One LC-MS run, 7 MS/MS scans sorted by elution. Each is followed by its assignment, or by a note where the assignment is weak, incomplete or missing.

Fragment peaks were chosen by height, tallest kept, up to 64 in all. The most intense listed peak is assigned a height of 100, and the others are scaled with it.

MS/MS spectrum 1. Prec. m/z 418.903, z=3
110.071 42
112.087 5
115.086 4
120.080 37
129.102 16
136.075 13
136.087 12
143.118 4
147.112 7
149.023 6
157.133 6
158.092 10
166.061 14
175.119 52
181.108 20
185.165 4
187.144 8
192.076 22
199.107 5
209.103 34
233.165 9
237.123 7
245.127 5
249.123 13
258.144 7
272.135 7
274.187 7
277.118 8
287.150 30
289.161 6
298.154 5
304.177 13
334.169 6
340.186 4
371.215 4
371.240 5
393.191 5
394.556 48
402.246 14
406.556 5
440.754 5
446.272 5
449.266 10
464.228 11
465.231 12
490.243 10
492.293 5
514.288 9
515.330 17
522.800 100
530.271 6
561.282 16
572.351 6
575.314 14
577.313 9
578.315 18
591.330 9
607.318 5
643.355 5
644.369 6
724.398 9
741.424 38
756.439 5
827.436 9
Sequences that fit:
1. AHFRPELLNR isolated at M+2 (confidence 0.99)
Share of listed intensity explained: 58%
Backbone bonds with an ion: 9 of 9
Explained peaks:
175.119 → y(1)
289.161 → y(2)
402.246 → y(3)
515.330 → y(4)
644.369 → y(5)
741.424 → y(6)
371.215 → y(6)++
449.266 → y(7)++
522.800 → y(8)++
591.330 → y(9)++
394.556 → y(9)+++
209.103 → b(2)
158.092 → y(1)-NH3
272.135 → y(2)-NH3
724.398 → y(6)-NH3
440.754 → y(7)-NH3++
514.288 → y(8)-NH3++
181.108 → a(2)
304.177 → internal FR
340.186 → internal PEL
530.271 → internal FRPE
110.071 → Imm-H
112.087 → Imm-R-NH3
120.080 → Imm-F

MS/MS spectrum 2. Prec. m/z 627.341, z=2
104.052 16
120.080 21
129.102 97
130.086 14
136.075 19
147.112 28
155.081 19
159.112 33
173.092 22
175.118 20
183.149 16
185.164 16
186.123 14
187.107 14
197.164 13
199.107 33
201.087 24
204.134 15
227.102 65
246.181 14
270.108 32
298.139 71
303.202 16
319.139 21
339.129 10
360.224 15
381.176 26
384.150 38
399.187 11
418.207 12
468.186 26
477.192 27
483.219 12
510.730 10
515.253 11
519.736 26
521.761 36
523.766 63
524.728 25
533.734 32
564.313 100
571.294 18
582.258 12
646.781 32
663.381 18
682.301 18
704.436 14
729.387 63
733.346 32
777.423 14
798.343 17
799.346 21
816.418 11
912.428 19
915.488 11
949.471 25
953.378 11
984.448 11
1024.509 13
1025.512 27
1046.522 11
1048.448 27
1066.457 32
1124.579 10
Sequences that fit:
1. KVLICGYGDVGK isolated at M+2 (confidence 0.80)
Explained peaks:
147.112 → y(1)
204.134 → y(2)
303.202 → y(3)
798.343 → y(8)
1024.509 → y(10)
777.423 → b(7)
949.471 → b(9)
129.102 → y(1)-H2O
130.086 → y(1)-NH3
186.123 → y(2)-H2O
187.107 → y(2)-NH3
136.075 → Imm-Y
799.346 → y(8) isotope
1025.512 → y(10) isotope

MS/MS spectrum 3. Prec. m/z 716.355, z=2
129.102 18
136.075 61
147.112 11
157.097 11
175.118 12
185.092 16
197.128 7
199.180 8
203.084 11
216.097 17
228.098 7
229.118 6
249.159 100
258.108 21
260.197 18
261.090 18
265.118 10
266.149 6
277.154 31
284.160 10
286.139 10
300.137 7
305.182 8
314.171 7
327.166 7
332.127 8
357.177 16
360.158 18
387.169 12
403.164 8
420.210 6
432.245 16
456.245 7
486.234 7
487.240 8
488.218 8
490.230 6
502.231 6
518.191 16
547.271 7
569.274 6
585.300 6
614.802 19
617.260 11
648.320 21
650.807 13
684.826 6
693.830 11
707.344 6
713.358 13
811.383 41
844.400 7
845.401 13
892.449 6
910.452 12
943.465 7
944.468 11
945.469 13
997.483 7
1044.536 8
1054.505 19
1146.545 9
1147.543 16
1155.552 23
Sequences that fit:
1. SPVCVVMGHVDTGK isolated at M+3 (confidence 0.99)
Share of listed intensity explained: 21%
Backbone bonds with an ion: 9 of 13
Explained peaks:
147.112 → y(1)
305.182 → y(3)
420.210 → y(4)
713.358 → y(7)
357.177 → y(7)++
844.400 → y(8)
943.465 → y(9)
185.092 → b(2)
284.160 → b(3)
387.169 → b(4)
486.234 → b(5)
585.300 → b(6)
129.102 → y(1)-H2O
266.149 → b(3)-H2O
157.097 → a(2)
845.401 → y(8) isotope
944.468 → y(9) isotope
945.469 → y(9) 2nd isotope

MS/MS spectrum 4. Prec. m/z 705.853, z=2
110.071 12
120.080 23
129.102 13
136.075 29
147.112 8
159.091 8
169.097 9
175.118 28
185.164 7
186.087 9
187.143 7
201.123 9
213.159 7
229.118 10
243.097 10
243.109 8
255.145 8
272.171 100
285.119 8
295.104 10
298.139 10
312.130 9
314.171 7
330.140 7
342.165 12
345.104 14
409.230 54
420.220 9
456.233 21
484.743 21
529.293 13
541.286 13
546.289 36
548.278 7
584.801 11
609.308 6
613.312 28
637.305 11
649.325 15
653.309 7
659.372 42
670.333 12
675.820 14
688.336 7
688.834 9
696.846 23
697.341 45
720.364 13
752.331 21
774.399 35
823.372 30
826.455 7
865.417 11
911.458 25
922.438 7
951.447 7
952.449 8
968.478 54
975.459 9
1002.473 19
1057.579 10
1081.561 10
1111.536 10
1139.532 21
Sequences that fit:
1. ANGSLGHDIHHPR (confidence 0.99)
Share of listed intensity explained: 69%
Backbone bonds with an ion: 12 of 12
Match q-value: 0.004
Explained peaks:
175.118 → y(1)
272.171 → y(2)
409.230 → y(3)
546.289 → y(4)
659.372 → y(5)
774.399 → y(6)
911.458 → y(7)
456.233 → y(7)++
968.478 → y(8)
484.743 → y(8)++
1081.561 → y(9)
541.286 → y(9)++
584.801 → y(10)++
613.312 → y(11)++
670.333 → y(12)++
186.087 → b(2)
243.109 → b(3)
330.140 → b(4)
637.305 → b(7)
752.331 → b(8)
865.417 → b(9)
1002.473 → b(10)
1139.532 → b(11)
255.145 → y(2)-NH3
951.447 → y(8)-NH3
312.130 → b(4)-H2O
609.308 → a(7)
1111.536 → a(11)
696.846 → p-H2O++
697.341 → p-NH3++
201.123 → internal SL
229.118 → internal DI
110.071 → Imm-H
952.449 → y(8)-NH3 isotope

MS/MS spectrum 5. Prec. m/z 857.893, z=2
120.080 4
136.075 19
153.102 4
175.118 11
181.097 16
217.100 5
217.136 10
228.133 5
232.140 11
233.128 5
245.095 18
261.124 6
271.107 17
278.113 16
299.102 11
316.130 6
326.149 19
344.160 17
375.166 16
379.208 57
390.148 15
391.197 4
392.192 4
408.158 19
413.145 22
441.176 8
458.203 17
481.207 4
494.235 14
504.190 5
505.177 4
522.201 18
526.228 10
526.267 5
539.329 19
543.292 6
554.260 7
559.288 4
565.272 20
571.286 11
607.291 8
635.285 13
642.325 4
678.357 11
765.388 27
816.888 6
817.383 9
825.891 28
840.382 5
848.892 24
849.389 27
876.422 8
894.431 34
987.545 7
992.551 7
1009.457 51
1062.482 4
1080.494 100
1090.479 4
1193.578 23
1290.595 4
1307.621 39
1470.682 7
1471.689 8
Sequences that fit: unknown

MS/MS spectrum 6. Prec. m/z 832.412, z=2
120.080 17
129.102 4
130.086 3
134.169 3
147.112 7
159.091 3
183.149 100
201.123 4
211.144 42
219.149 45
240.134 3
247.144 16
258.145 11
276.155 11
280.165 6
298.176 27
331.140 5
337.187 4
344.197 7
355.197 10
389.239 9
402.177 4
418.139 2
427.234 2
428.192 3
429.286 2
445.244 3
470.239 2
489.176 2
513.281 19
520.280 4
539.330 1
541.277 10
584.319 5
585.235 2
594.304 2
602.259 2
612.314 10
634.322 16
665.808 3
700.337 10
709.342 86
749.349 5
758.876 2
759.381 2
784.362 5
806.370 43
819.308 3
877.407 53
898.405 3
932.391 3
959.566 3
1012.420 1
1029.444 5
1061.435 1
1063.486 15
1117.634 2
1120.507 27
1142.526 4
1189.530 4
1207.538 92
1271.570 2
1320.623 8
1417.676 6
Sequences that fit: unidentified

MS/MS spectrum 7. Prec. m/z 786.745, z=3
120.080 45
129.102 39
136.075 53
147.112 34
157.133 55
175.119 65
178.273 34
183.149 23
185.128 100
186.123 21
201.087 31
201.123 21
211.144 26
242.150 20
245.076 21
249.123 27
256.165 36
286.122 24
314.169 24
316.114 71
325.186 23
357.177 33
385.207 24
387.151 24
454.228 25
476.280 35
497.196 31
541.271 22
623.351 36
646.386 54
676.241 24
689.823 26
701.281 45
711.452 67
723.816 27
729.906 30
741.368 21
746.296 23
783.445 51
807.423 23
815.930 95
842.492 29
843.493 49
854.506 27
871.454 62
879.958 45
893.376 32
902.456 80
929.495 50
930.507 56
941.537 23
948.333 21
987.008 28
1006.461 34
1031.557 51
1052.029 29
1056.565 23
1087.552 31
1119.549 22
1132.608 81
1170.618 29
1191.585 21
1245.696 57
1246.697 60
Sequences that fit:
1. LAAEDVQGDNVLTTFHGLSLTR isolated at M+1 (confidence 0.99)
Share of listed intensity explained: 53%
Backbone bonds with an ion: 15 of 21
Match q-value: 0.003
Explained peaks:
175.119 → y(1)
476.280 → y(4)
646.386 → y(6)
783.445 → y(7)
930.507 → y(8)
1031.557 → y(9)
1132.608 → y(10)
1245.696 → y(11)
623.351 → y(11)++
729.906 → y(13)++
815.930 → y(15)++
879.958 → y(16)++
929.495 → y(17)++
987.008 → y(18)++
185.128 → b(2)
256.165 → b(3)
385.207 → b(4)
186.123 → y(3)-H2O++
807.423 → y(15)-NH3++
157.133 → a(2)
201.087 → internal AE
201.123 → internal LS
245.076 → internal ED
249.123 → internal TF
316.114 → internal AED
387.151 → internal AAED
120.080 → Imm-F
1246.697 → y(11) isotope

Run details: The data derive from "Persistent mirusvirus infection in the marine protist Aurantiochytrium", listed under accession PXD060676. The sample: organism: Aurantiochytrium limacinum; strain: ATCC MYA-1381. Enzyme used for proteolysis: trypsin. Precursors were fragmented using HCD; instrument: Orbitrap Fusion Lumos.